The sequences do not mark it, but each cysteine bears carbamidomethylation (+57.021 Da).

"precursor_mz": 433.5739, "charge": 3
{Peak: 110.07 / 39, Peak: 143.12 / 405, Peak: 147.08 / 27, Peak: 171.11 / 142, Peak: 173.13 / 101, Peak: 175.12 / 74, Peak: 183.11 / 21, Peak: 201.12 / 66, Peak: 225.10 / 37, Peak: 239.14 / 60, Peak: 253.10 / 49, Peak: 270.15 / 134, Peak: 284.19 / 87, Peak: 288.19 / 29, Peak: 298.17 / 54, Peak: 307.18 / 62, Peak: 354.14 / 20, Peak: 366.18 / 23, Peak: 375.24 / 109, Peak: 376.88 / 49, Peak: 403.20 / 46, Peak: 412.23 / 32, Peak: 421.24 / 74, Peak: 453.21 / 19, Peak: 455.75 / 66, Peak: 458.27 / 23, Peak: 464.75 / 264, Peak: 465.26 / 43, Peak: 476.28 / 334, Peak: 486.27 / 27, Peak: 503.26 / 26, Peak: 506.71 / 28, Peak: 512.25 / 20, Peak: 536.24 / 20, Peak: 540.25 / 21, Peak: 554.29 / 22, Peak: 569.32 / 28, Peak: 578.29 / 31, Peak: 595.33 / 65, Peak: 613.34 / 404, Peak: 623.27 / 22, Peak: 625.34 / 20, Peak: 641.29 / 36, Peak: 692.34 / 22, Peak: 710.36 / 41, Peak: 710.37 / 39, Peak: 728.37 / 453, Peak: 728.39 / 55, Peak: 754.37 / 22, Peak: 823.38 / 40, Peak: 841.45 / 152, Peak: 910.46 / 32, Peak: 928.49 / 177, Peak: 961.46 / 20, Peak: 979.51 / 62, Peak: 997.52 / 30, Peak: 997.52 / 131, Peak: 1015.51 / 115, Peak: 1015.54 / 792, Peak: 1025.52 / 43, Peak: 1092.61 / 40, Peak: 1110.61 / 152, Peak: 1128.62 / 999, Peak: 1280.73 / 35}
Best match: GLLSSLDHTSIR
ID confidence: 99%
PTMs: none
Molecular formula: C55H95N17O19
Precursor error: +0.7 ppm
Explained intensity: 63%
Bond coverage: 9 of 11
Protein: Cytochrome c1, heme protein, mitochondrial (Cyc1, Q9D0M3)
Organism: Mus musculus
Observed mass: 1297.700 Da
Marked peaks:
{Peak: 110.07 / 39 "imm(H)", Peak: 143.12 / 405 "a2", Peak: 147.08 / 27 "unknown", Peak: 171.11 / 142 "b2", Peak: 173.13 / 101 "unknown", Peak: 175.12 / 74 "y1", Peak: 183.11 / 21 "internal LS-H2O", Peak: 201.12 / 66 "internal LS", Peak: 225.10 / 37 "unknown", Peak: 239.14 / 60 "unknown", Peak: 253.10 / 49 "unknown", Peak: 270.15 / 134 "unknown", Peak: 284.19 / 87 "b3", Peak: 288.19 / 29 "unknown", Peak: 298.17 / 54 "y5-H2O^2", Peak: 307.18 / 62 "y5^2", Peak: 354.14 / 20 "internal DHT", Peak: 366.18 / 23 "internal LDH", Peak: 375.24 / 109 "y3", Peak: 376.88 / 49 "unknown", Peak: 403.20 / 46 "unknown", Peak: 412.23 / 32 "b8^2", Peak: 421.24 / 74 "unknown", Peak: 453.21 / 19 "internal SLDH", Peak: 455.75 / 66 "unknown", Peak: 458.27 / 23 "y4-H2O", Peak: 464.75 / 264 "y8^2", Peak: 465.26 / 43 "unknown", Peak: 476.28 / 334 "y4", Peak: 486.27 / 27 "unknown", Peak: 503.26 / 26 "unknown", Peak: 506.71 / 28 "unknown", Peak: 512.25 / 20 "unknown", Peak: 536.24 / 20 "unknown", Peak: 540.25 / 21 "unknown", Peak: 554.29 / 22 "unknown", Peak: 569.32 / 28 "unknown", Peak: 578.29 / 31 "unknown", Peak: 595.33 / 65 "y5-H2O", Peak: 613.34 / 404 "y5", Peak: 623.27 / 22 "unknown", Peak: 625.34 / 20 "unknown", Peak: 641.29 / 36 "unknown", Peak: 692.34 / 22 "unknown", Peak: 710.36 / 41 "y6-H2O", Peak: 710.37 / 39 "unknown", Peak: 728.37 / 453 "y6", Peak: 728.39 / 55 "unknown", Peak: 754.37 / 22 "unknown", Peak: 823.38 / 40 "unknown", Peak: 841.45 / 152 "y7", Peak: 910.46 / 32 "y8-H2O", Peak: 928.49 / 177 "y8", Peak: 961.46 / 20 "unknown", Peak: 979.51 / 62 "unknown", Peak: 997.52 / 30 "y9-H2O", Peak: 997.52 / 131 "unknown", Peak: 1015.51 / 115 "y9", Peak: 1015.54 / 792 "unknown", Peak: 1025.52 / 43 "unknown", Peak: 1092.61 / 40 "unknown", Peak: 1110.61 / 152 "unknown", Peak: 1128.62 / 999 "y10", Peak: 1280.73 / 35 "unknown"}

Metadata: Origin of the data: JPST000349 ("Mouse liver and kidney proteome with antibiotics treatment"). Biological source: Mus musculus. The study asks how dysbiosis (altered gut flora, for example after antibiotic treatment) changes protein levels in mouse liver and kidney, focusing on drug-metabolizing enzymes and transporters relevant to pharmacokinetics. Enzyme used for proteolysis: trypsin. MS instrument: TripleTOF 5600.